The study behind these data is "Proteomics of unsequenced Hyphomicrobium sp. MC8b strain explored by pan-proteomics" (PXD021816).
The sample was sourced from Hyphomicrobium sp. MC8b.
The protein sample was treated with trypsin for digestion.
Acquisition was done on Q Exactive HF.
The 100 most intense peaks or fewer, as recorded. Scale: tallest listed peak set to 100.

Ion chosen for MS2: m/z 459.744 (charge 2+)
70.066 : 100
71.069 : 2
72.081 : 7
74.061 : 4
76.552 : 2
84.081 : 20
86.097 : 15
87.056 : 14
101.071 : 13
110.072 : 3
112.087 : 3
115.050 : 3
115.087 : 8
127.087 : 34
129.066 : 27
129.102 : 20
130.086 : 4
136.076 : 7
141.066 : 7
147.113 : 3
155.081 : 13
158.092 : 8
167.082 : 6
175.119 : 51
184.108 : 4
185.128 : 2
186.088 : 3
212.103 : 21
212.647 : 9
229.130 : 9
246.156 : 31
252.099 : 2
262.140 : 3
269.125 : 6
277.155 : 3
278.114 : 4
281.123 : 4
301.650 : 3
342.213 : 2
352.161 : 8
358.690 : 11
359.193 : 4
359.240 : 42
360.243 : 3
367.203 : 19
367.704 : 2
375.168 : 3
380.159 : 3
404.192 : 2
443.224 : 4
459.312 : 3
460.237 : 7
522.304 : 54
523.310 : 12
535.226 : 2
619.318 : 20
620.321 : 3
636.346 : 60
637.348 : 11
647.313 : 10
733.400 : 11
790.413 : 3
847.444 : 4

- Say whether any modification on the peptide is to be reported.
  No, nothing to report.

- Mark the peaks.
    175.12 y1
  246.16 y2
  359.24 y3
  522.30 y4
  636.35 y5
  733.40 y6
  367.20 y6++
  790.41 y7
  847.44 y8
  129.07 b2
  186.09 b3
  229.13 y2-NH3
  342.21 y3-NH3
  619.32 y5-NH3
  358.69 y6-NH3++
  380.16 b5-NH3
  101.07 a2
  158.09 a3
  115.05 internal GG
  127.09 internal GP-CO
  155.08 internal GP
  184.11 internal PN-CO
  185.13 internal LA
  212.10 internal PN
  269.13 internal GPN
  277.16 internal YL
  278.11 internal NY
  375.17 internal PNY
  70.07 immonium P
  86.10 immonium L/I
  87.06 immonium N
  112.09 immonium R-NH3
  136.08 immonium Y
  71.07 immonium P isotope
  359.19 y6-NH3++ isotope
  360.24 y3 isotope
  367.70 y6++ isotope
  523.31 y4 isotope
  620.32 y5-NH3 isotope
  637.35 y5 isotope

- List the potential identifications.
  AGGPNYLAR (99%)

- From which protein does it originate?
  Bifunctional protein PutA (SAMN04488557_0955, A0A1I7N0Q7, Hyphomicrobium facile), residues 1027 to 1035.

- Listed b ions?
  b2 and b3.